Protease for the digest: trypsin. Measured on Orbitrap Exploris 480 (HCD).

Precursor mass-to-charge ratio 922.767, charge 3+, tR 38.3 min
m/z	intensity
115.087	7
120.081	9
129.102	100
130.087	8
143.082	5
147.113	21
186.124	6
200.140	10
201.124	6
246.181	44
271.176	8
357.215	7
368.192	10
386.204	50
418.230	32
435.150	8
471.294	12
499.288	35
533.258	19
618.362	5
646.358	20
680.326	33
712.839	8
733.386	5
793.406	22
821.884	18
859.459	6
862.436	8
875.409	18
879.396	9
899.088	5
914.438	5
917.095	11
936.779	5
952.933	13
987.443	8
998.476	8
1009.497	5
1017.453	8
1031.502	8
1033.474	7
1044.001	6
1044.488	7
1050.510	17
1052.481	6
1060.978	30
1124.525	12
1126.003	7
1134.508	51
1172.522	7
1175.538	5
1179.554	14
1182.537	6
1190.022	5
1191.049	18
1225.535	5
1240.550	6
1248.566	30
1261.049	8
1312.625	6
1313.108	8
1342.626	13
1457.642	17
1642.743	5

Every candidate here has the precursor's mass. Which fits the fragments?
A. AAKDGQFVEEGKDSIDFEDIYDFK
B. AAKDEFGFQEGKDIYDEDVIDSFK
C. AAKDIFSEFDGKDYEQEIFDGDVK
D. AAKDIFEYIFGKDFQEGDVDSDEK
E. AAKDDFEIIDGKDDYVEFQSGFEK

The answer is C.

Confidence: 99%
Fragment annotation: y(1)-H2O at 129.10 | y(19)++ at 1134.51 | b(4) at 386.20 | y(2) at 246.18 | b(5) at 499.29 | y(6) at 680.33 | y(4) at 418.23 | y(18)++ at 1060.98 | y(21)++ at 1248.57 | y(7) at 793.41 | y(1) at 147.11 | b(6) at 646.36 | y(5) at 533.26 | y(14)++ at 821.88 | y(20)++ at 1191.05 | y(22)+++ at 875.41 | y(9) at 1050.51 | y(12) at 1457.64 | y(10) at 1179.55 | y(16)++ at 952.93 | y(11) at 1342.63 | a(5) at 471.29 | b(10) at 1124.53 | parent-NH3+++ at 917.10 | int. AK at 200.14 | b(4)-H2O at 368.19 | imm F at 120.08 | y(15)++ at 879.40 | y(17)++ at 1017.45 | b(17)++ at 987.44 | int. FDGD at 435.15 | b(8) at 862.44 | y(1)-NH3 at 130.09 | b(13)++ at 712.84 | b(3) at 271.18 | b(22)++ at 1261.05 | y(9)-NH3 at 1033.47 | a(2) at 115.09 | int. KDI at 357.22 | y(19)-NH3++ at 1126.00 | int. GK at 186.12 | y(20)-NH3++ at 1182.54 | b(9) at 1009.50 | b(2) at 143.08 | y(14) at 1642.74 | y(23)+++ at 899.09 | a(6) at 618.36 | b(7) at 733.39